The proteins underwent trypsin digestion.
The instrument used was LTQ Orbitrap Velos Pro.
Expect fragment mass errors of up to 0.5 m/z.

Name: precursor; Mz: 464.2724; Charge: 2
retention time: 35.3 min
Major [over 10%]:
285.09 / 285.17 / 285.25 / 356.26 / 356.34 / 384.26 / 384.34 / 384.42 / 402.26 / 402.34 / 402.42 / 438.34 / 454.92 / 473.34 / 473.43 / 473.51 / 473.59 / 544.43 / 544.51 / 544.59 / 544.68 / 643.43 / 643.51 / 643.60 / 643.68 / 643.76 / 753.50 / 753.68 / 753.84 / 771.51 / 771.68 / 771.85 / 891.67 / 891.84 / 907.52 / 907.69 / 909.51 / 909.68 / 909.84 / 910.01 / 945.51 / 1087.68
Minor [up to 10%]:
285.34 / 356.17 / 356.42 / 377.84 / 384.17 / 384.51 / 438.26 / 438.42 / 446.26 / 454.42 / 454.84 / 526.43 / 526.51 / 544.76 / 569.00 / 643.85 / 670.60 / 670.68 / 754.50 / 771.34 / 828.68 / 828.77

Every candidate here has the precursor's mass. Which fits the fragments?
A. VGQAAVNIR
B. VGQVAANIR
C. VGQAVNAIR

B fits best.

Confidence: confident
Fragment annotation: 285.17: b3, 384.26: b4, 402.34: y3, 438.34: b5-NH3, 473.43: y4, 526.51: b6, 544.51: y5, 643.60: y6, 753.68: b8, 771.68: y7, 828.77: y8